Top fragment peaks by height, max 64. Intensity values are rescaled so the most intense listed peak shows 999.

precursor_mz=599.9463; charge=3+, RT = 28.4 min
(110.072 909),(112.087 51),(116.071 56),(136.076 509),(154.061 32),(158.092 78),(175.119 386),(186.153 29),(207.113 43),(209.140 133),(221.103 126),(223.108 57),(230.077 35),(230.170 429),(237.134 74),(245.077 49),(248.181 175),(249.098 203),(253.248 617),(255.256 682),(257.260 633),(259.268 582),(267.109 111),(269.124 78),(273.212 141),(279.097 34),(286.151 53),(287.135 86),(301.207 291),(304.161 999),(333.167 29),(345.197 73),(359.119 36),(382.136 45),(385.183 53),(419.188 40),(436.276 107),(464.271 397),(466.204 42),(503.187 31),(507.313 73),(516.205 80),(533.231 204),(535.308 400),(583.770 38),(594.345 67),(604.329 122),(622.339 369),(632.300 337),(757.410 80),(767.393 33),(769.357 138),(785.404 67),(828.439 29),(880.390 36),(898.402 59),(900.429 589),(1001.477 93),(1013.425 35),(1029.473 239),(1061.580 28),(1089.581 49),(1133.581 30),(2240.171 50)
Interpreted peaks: 175.119 = y1, 304.161 = y2, 419.188 = y3, 533.231 = y4, 632.300 = y5, 769.357 = y6, 385.183 = y6(2+), 898.402 = y7, 1013.425 = y8, 301.207 = b1, 464.271 = b2, 535.308 = b3, 622.339 = b4, 785.404 = b5, 900.429 = b6, 1029.473 = b7, 583.770 = b8(2+), 158.092 = y1-NH3, 286.151 = y2-H2O, 287.135 = y2-NH3, 516.205 = y4-NH3, 880.390 = y7-H2O, 604.329 = b4-H2O, 767.393 = b5-H2O, 273.212 = a1, 436.276 = a2, 507.313 = a3, 594.345 = a4, 757.410 = a5, 1001.477 = a7, 209.140 = int HV-CO, 230.077 = int ND, 237.134 = int HV, 245.077 = int DE, 249.098 = int EH-H2O, 267.109 = int EH, 279.097 = int YD, 359.119 = int NDE, 382.136 = int DEH, 466.204 = int HVND, 110.072 = imm(H), 112.087 = imm(R-NH3), 136.076 = imm(Y), 230.170 = intact tag
Putative peptide: [TMT6plex]-AYASYDEHVNDER [confident, 99%]
Modified residues: a TMT 6/10/11-plex tag on the N-terminus
Monoisotopic mass: 1796.8168 Da
Error: +0.1 ppm
Backbone bonds with an ion: 12 of 12
Source protein: N-acyl-aliphatic-L-amino acid amidohydrolase (KIW84_063188, A0A9D5A6G7)
Residues: 432-444
Observed mass: 1796.817 Da
Order taken from the database: none

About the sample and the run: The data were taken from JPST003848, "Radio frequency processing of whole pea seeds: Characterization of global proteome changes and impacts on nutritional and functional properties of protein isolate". Source organism: Lathyrus oleraceus subsp. oleraceus. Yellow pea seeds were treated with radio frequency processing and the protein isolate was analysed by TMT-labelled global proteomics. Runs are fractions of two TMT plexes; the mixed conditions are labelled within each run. Recorded for this sample: material: seed protein isolate. Cleavage enzyme: trypsin. The mass spectrometer used for acquisition was Q Exactive.